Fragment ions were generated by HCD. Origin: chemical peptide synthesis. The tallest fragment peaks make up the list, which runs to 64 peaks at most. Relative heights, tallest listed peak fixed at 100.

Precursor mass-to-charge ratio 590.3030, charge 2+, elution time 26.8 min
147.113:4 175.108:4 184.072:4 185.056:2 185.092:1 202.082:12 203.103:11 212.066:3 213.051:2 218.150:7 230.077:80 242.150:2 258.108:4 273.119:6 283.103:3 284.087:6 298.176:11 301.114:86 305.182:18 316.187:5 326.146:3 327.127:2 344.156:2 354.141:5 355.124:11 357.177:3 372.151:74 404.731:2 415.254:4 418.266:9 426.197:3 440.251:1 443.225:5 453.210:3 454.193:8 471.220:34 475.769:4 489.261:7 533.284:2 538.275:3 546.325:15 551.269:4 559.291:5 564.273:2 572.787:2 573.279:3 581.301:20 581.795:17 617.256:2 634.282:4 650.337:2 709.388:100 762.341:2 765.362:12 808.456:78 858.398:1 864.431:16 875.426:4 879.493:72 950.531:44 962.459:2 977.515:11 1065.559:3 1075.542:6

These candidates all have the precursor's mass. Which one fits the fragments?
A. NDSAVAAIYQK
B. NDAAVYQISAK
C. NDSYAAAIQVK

Answer: B (NDAAVYQISAK). Matched b and y ion counts: 6 for A, 22 for B and 6 for C.

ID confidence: confident, 99%
Annotated peaks:
147.113 → y1
218.150 → y2
305.182 → y3
418.266 → y4
546.325 → y5
709.388 → y6
808.456 → y7
404.731 → y7²⁺
879.493 → y8
440.251 → y8²⁺
950.531 → y9
475.769 → y9²⁺
1065.559 → y10
533.284 → y10²⁺
230.077 → b2
301.114 → b3
372.151 → b4
471.220 → b5
634.282 → b6
762.341 → b7
875.426 → b8
962.459 → b9
212.066 → b2-H2O
213.051 → b2-NH3
283.103 → b3-H2O
284.087 → b3-NH3
354.141 → b4-H2O
355.124 → b4-NH3
453.210 → b5-H2O
454.193 → b5-NH3
617.256 → b6-NH3
858.398 → b8-NH3
202.082 → a2
273.119 → a3
344.156 → a4
443.225 → a5
581.301 → precursor-H2O²⁺
581.795 → precursor-NH3²⁺
242.150 → QI internal
258.108 → DAA internal
357.177 → DAAV internal